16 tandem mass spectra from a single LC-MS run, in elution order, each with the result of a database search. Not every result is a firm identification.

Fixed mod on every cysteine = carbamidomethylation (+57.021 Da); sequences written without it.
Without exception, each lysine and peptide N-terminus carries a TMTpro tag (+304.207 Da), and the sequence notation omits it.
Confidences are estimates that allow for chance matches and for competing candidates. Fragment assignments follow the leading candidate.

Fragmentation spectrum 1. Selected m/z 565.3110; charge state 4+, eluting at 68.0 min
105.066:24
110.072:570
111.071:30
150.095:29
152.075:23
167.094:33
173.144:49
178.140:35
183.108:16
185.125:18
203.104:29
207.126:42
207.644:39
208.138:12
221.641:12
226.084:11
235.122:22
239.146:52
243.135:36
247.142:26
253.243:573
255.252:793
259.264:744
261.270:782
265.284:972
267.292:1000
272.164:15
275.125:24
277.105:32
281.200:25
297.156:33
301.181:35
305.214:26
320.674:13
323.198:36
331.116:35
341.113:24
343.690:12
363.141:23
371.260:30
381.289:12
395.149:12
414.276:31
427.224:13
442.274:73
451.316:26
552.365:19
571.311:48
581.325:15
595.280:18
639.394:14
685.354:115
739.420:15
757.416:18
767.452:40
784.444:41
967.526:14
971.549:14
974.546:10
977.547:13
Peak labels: {"y1": 451.32, "y2": 552.37, "y3": 639.39, "y5": 767.45, "b1": 442.27, "b1++": 221.64, "b2": 571.31, "b3": 685.35, "a1": 414.28, "imm H": 110.07, "intact tag": 305.21}
Best hit: HENVISCPHLGASTK
Confidence in the match: fair
Next best: none

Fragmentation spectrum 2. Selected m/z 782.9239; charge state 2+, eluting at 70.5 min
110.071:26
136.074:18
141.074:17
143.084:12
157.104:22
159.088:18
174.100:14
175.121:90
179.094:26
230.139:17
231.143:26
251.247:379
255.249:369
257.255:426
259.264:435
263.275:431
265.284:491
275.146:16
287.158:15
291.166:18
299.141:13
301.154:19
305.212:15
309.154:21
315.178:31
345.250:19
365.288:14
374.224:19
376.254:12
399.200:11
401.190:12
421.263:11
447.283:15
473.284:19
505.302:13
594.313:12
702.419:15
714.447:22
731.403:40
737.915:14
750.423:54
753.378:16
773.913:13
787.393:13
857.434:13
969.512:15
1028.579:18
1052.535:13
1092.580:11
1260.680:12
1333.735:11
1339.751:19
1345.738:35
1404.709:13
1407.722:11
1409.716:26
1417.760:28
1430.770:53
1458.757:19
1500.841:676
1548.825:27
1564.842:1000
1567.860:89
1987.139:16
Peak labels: {"y1": 175.12, "y4": 473.28, "y7": 787.39, "b1": 376.25, "b2": 447.28, "b3": 594.31, "b8": 1092.58, "b5-CH4SO": 714.45, "precursor-H2O++": 773.91, "precursor": 1564.84}
Best hit: AAM[Oxidation]LAAQDVAQR
Confidence in the match: speculative
Next best: none

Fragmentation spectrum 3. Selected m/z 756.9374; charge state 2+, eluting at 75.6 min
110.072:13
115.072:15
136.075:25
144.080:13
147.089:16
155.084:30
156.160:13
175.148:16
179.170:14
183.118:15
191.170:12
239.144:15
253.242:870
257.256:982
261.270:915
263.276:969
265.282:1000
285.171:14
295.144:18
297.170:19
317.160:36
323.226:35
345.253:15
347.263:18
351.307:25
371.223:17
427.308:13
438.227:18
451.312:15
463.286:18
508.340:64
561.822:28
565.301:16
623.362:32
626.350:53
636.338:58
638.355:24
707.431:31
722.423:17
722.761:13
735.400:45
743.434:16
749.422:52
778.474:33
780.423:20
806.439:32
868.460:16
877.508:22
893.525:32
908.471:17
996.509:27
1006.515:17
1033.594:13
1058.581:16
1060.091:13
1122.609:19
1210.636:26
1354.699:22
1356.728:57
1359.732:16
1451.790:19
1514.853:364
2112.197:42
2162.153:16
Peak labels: {"y1": 451.31, "y2": 508.34, "y4": 707.43, "y5": 778.47, "b2": 565.30, "b3": 636.34, "b4": 735.40, "b5": 806.44}
Best hit: MEAVAAQGK
Confidence in the match: fair
Next best: none

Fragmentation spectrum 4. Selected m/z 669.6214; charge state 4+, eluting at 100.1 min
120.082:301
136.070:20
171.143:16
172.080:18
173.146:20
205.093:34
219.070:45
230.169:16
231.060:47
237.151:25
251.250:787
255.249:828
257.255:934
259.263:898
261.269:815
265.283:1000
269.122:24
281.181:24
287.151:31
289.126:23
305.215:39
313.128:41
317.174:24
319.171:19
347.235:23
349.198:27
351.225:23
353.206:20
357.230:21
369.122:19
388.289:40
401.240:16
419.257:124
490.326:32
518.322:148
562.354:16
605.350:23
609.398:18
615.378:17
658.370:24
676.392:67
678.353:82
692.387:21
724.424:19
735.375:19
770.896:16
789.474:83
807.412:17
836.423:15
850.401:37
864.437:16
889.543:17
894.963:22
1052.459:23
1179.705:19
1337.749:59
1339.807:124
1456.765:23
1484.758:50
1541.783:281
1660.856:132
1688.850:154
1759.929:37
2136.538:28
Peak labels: {"y3": 676.39, "y4": 789.47, "b1": 419.26, "b2": 518.32, "b3": 678.35, "b4": 735.38, "b5": 850.40, "b7": 1052.46, "b8": 1484.76, "b9": 1541.78, "b10": 1688.85, "y2-NH3": 562.35, "a2": 490.33, "a8": 1456.77, "a10": 1660.86, "imm F": 120.08, "intact tag": 305.22}
Best hit: NVCGDSDKGFVVIN[Ammonia-loss]QK
Confidence in the match: tentative
Next best: NVCGDSDKGFVVINQ[Ammonia-loss]K (speculative)
The fragments leave the site open.

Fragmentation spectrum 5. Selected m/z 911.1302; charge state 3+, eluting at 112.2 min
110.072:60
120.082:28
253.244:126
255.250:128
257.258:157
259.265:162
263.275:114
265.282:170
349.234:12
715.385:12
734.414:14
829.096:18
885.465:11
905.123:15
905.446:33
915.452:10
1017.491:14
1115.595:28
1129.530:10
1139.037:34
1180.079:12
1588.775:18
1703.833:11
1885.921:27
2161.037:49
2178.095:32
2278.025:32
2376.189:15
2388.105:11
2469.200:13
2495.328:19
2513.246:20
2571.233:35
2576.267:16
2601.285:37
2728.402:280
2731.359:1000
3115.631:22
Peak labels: {"b8": 1588.78, "b10++": 915.45, "b12++": 1017.49, "b15": 2376.19, "b16": 2513.25, "b15-NH3++": 1180.08, "precursor-H2O+++": 905.12, "precursor-NH3+++": 905.45, "precursor": 2731.36, "imm H": 110.07, "imm F": 120.08}
Best hit: KEAESCDCLQGFQLTHSL
Confidence in the match: fair
Next best: none

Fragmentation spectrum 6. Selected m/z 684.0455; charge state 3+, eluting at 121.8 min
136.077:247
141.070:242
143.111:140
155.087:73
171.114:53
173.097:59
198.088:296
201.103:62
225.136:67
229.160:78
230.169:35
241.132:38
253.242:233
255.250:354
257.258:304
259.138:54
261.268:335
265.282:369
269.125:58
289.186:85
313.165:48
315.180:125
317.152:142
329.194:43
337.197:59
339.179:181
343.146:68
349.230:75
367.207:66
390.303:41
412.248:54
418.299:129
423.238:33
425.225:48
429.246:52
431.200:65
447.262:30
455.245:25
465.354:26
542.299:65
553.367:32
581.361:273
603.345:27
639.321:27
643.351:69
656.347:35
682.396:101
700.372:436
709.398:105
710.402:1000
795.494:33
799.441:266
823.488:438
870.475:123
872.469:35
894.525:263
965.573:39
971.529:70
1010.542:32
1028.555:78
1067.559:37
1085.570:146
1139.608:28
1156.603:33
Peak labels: {"y5": 542.30, "y6": 643.35, "y7": 700.37, "y8": 799.44, "y9": 870.48, "y10": 971.53, "y11": 1028.56, "y12": 1085.57, "y13": 1156.60, "b1": 418.30, "b2": 581.36, "b3": 710.40, "b4": 823.49, "b5": 894.53, "b6": 965.57, "y2-NH3": 241.13, "y11-H2O": 1010.54, "y12-H2O": 1067.56, "a1": 390.30, "a2": 553.37, "a4": 795.49, "int AV": 171.11, "int NT[Dehydrated]": 198.09, "imm Y": 136.08}
Best hit: IYELAAGGTAVGTGLNT[Dehydrated]R
Confidence in the match: fair
Next best: IYELAAGGTAVGT[Dehydrated]GLNTR (speculative)
The fragments leave the site open.

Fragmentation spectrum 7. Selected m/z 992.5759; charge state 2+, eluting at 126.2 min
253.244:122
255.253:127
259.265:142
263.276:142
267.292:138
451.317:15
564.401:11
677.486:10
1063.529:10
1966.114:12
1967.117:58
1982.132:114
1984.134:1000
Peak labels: {"y1": 451.32, "y2": 564.40, "y3": 677.49, "b7": 1063.53, "precursor": 1984.13}
Best hit: SNTLNNDIMLIK
Confidence in the match: good
Next best: none

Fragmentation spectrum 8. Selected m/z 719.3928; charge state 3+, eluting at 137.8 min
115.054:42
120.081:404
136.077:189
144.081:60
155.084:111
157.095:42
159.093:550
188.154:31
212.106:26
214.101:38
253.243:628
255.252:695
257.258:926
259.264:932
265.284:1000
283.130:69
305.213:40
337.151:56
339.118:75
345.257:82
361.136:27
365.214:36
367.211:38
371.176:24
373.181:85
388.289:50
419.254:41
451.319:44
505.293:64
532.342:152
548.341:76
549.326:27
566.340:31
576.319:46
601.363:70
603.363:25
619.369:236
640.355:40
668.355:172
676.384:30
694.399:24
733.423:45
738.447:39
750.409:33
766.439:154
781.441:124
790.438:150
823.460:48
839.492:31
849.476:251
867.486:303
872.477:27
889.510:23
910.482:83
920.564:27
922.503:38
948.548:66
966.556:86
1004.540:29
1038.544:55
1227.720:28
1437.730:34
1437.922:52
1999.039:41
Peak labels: none made
Best hit: none found

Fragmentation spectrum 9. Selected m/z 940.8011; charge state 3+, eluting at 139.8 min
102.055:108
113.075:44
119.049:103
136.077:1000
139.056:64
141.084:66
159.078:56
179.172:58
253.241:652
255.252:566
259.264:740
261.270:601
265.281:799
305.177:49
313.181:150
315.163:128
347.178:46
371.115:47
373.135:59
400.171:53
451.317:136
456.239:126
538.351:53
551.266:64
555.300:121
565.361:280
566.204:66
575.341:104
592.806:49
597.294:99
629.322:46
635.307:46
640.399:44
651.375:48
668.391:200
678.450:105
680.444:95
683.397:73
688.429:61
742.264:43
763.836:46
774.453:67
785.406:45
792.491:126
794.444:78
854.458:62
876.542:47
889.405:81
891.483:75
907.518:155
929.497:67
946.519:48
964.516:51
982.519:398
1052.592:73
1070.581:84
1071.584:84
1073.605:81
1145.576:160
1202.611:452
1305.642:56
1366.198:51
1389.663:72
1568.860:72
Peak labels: {"y1": 451.32, "y2": 565.36, "y3": 678.45, "y4": 792.49, "y5": 907.52, "y6": 1070.58, "b2": 555.30, "b3": 668.39, "b5": 854.46, "b7": 982.52, "b8": 1145.58, "b9": 1202.61, "b7-H2O": 964.52, "a3": 640.40, "imm E": 102.06, "imm Y": 136.08, "y6 iso1": 1071.58}
Best hit: SYIGEGAYGMVCSAYDNLNK
Confidence in the match: firm
Next best: none

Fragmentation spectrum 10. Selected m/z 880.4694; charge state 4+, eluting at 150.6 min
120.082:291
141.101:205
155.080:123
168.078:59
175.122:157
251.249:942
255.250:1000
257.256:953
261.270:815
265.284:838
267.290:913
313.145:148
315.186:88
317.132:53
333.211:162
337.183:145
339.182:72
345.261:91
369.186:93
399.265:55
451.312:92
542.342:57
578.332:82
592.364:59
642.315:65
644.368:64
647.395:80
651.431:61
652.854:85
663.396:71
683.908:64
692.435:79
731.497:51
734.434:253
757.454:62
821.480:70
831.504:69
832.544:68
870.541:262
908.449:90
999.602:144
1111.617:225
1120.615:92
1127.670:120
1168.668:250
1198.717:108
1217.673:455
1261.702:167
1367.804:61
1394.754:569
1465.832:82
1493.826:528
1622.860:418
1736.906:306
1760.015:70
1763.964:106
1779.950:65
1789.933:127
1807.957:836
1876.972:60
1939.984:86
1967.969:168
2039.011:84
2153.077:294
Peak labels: {"y1": 175.12, "y5": 644.37, "y6": 757.45, "y7": 870.54, "y10": 1127.67, "y11": 1198.72, "y13++": 683.91, "b5": 1168.67, "b7": 1394.75, "b8": 1493.83, "b9": 1622.86, "b10": 1736.91, "b11": 1807.96, "b12": 1967.97, "b13": 2039.01, "b14": 2153.08, "b11-H2O": 1789.93, "a8": 1465.83, "a11": 1779.95, "a12": 1939.98}
Best hit: KDCVGPEVENACANPAAGTVILLENLR
Confidence in the match: firm
Next best: none

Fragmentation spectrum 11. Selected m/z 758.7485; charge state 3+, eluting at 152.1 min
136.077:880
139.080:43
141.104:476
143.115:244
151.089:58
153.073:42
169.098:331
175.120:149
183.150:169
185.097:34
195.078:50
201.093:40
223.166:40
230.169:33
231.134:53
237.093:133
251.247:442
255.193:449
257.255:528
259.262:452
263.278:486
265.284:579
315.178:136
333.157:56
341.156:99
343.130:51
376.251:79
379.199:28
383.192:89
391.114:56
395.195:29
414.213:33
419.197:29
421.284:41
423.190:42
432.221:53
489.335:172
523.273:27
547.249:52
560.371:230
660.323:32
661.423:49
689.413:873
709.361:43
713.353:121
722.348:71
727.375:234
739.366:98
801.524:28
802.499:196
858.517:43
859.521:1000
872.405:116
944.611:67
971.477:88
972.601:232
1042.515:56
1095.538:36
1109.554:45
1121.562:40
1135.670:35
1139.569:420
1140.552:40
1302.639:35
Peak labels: {"y1": 175.12, "y4": 432.22, "y5": 547.25, "y6": 660.32, "y7++": 379.20, "y8": 872.41, "y9": 971.48, "y10": 1042.52, "y11": 1139.57, "y12": 1302.64, "b1": 376.25, "b2": 489.34, "b3": 560.37, "b4": 689.41, "b5": 802.50, "b6": 859.52, "b7": 972.60, "b8": 1135.67, "y4-H2O": 414.21, "y7-H2O": 739.37, "y11-H2O": 1121.56, "a4": 661.42, "a7": 944.61, "int PA": 169.10, "int PAVD": 383.19, "imm Y": 136.08}
Best hit: AIAELGIYPAVDPLDST[Dehydrated]SR
Confidence in the match: speculative
Next best: AIAELGIYPAVDPLDS[Dehydrated]TSR (speculative); AIAELGIYPAVDPLDSTS[Dehydrated]R (speculative)
The fragments leave the site open.

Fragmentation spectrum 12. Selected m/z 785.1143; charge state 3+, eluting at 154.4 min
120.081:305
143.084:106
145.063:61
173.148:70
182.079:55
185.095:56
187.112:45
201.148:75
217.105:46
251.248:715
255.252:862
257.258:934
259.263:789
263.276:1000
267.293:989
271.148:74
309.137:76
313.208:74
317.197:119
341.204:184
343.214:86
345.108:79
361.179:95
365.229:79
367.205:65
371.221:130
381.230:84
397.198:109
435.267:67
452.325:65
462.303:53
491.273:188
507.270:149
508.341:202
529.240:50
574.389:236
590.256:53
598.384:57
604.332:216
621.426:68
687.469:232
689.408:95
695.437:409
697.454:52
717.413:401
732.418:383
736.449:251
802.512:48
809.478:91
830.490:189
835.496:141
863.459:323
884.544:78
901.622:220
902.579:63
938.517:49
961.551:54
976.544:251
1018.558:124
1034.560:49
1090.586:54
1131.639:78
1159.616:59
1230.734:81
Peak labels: {"y2": 508.34, "y3": 621.43, "y4": 736.45, "b2": 491.27, "b4": 732.42, "b5": 863.46, "b6": 976.54, "b8": 1090.59, "b9-H2O": 1159.62}
Best hit: ADIQMLGGSVELVDIGK
Confidence in the match: good
Next best: none

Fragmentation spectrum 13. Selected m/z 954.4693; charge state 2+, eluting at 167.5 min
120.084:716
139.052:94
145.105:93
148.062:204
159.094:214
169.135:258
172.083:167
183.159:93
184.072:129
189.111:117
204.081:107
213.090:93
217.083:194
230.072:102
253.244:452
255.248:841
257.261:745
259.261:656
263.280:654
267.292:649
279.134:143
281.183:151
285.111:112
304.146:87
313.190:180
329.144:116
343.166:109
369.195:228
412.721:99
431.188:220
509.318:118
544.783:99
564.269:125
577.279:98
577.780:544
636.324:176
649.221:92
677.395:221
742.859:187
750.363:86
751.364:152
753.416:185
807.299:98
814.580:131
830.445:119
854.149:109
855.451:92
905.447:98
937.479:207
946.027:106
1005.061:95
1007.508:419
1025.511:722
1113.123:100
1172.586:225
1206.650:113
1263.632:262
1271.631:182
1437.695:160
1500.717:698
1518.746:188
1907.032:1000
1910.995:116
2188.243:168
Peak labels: {"y1": 148.06, "b4": 677.40, "b7": 1025.51, "b8": 1172.59, "b9": 1271.63, "b11": 1500.72, "b7-H2O": 1007.51}
Best hit: AMGIM[Oxidation]NSFVNDIFE
Confidence in the match: fair
Next best: none

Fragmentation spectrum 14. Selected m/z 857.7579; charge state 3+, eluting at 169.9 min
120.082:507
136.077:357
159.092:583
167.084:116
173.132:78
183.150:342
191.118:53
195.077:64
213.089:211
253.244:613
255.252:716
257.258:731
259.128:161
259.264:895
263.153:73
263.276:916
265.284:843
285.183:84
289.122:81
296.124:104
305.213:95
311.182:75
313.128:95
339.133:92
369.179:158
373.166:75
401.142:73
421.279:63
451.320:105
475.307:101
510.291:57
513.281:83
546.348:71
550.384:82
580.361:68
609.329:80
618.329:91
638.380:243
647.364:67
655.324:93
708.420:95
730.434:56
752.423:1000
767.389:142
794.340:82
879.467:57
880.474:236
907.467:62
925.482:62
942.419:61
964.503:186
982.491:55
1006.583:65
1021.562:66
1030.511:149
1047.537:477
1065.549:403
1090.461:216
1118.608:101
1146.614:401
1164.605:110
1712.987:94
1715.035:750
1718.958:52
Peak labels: {"y10": 1090.46, "b3": 638.38, "b4": 752.42, "b6": 964.50, "b7": 1065.55, "b7-H2O": 1047.54, "b8-H2O": 1146.61, "int NGDN": 401.14, "imm F": 120.08, "imm Y": 136.08, "imm W": 159.09, "intact tag": 305.21}
Best hit: IGYNPDTVAFVPISGWNGDNM
Confidence in the match: good
Next best: none

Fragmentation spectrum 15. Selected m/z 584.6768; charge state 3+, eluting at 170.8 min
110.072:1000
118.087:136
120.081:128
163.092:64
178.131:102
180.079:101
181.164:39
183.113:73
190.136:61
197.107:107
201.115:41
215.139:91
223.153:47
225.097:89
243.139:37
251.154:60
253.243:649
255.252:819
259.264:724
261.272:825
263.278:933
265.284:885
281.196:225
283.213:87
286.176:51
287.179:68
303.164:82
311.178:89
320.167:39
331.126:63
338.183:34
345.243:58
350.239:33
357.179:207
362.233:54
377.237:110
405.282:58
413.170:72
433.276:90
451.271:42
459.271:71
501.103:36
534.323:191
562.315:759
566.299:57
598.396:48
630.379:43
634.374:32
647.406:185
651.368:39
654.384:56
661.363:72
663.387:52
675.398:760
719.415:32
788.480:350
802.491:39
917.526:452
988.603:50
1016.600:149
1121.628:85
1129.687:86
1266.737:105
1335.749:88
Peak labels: {"y1": 118.09, "y3": 286.18, "b1": 362.23, "b2": 433.28, "b3": 562.32, "b4": 675.40, "b5": 788.48, "b6": 917.53, "b7": 1016.60, "b8": 1129.69, "b9": 1266.74, "y12-H2O++": 651.37, "b10-H2O": 1335.75, "a2": 405.28, "a3": 534.32, "a4": 647.41, "a7": 988.60, "int LHS": 338.18, "imm H": 110.07}
Best hit: GAEILEVLHSLPAV
Confidence in the match: firm
Next best: none

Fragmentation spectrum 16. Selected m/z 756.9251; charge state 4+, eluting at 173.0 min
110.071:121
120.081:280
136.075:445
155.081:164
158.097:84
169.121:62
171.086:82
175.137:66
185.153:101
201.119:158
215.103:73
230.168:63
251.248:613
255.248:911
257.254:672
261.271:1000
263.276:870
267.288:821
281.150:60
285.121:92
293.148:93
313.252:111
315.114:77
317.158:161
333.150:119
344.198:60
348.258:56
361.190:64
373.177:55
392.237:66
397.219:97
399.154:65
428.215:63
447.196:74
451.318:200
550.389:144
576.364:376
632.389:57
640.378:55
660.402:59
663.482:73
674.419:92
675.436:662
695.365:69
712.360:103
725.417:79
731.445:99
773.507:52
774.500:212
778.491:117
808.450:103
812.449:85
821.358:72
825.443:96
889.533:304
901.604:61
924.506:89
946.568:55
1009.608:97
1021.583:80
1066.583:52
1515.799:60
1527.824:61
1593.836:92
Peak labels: {"y1": 451.32, "y2": 550.39, "y3": 663.48, "y4": 778.49, "b3": 576.36, "b4": 675.44, "b5": 774.50, "b6": 889.53, "y11-NH3": 1593.84, "int PGC": 315.11, "int DAIQ": 428.22, "imm Y": 136.08}
Best hit: SLAVVDLIDAIQPGCINYDLVK
Confidence in the match: good
Next best: none

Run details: This one is from Cricetulus griseus. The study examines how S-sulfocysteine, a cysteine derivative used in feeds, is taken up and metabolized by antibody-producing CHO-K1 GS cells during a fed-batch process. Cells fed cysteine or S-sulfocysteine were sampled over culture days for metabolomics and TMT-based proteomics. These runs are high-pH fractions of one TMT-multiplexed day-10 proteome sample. The sample: run type: fraction series; strain: CHO-K1 GS; material: cells; extract: tryptic peptides, high pH reversed-phase fraction; fraction: fraction 3. The protein sample was treated with trypsin for digestion. The mass spectrometer was timsTOF Pro.